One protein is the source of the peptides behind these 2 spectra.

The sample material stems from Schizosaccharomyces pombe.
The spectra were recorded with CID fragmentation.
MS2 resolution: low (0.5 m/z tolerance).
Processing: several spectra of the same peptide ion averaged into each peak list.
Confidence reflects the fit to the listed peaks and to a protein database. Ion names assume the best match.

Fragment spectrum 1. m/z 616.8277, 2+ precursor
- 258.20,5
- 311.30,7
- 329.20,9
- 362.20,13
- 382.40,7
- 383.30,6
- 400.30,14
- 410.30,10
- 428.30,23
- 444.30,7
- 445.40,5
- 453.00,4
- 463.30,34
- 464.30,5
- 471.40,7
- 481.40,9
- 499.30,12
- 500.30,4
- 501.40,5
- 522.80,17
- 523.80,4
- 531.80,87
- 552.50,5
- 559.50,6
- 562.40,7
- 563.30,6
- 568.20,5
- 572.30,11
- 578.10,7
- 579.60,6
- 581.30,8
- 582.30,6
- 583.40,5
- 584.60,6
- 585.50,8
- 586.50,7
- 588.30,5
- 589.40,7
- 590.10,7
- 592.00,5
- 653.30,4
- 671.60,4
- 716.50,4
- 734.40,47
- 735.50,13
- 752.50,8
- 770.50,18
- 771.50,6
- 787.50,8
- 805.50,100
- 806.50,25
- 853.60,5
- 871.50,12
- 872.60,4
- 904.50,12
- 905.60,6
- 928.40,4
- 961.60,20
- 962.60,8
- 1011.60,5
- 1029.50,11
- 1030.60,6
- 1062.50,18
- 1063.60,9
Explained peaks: 362.20 y4, 463.30 y5 +T, 562.40 y6 +V, 734.40 y8 +DG, 805.50 y9 +A, 904.50 y10 +V, 961.60 y11 +G, 1062.50 y12 +T, 531.80 y12 2+, 581.30 y13 2+ +V, 329.20 b4, 428.30 b5 +V, 499.30 b6 +A, 770.50 b9 +DGV, 871.50 b10 +T, 928.40 b11 +G, 1029.50 b12 +T, 787.50 y9-H2O, 522.80 y12-H2O 2+, 572.30 y13-H2O 2+, 311.30 b4-H2O, 410.30 b5-H2O, 653.30 b8-H2O, 752.50 b9-H2O, 1011.60 b12-H2O, 400.30 a5, 471.40 a6, 481.40 b6-H2O or y11 2+, 464.30 y5 M+1, 500.30 b6 M+1, 735.50 y8 M+1, 771.50 b9 M+1, 806.50 y9 M+1, 872.60 b10 M+1, 905.60 y10 M+1, 962.60 y11 M+1, 1030.60 b12 M+1, 1063.60 y12 M+1
Peptide call: AVTGVADGVTGTGK - confident

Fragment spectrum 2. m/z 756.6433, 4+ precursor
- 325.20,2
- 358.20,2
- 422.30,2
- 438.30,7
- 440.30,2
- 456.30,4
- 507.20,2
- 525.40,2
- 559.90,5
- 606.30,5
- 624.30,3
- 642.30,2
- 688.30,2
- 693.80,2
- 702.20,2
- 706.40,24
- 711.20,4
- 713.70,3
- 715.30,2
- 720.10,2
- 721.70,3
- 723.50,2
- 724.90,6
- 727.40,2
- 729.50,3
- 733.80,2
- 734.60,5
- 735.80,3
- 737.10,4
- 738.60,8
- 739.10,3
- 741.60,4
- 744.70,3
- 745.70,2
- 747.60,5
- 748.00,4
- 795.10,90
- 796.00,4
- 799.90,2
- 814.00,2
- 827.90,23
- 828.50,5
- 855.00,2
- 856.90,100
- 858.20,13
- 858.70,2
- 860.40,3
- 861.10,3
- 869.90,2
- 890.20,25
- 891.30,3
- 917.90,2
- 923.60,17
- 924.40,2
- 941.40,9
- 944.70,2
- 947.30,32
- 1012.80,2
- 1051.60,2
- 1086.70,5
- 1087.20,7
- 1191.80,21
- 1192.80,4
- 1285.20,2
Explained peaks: 559.90 y9 2+, 860.40 y14 2+, 1086.70 y18 2+, 795.10 y20 3+ +PL, 827.90 y21 3+ +V, 856.90 y22 3+ +S, 890.20 y23 3+ +V, 923.60 y24 3+ +T, 947.30 y25 3+ +A, 456.30 b5, 941.40 y25-H2O 3+, 438.30 b5-H2O, 525.40 b6-H2O, 624.30 b7-H2O, 1191.80 y20 2+ or b12
Peptide call: AIATVSVPLPELLHEGYDTFHFVENPK - confident

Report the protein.
Uncharacterized protein C962.01 (SPCC962.01, O14065).

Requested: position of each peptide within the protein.
AIATVSVPLPELLHEGYDTFHFVENPK (702-728), AVTGVADGVTGTGK (1247-1260).

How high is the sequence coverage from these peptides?
3% (41 of 1429 residues).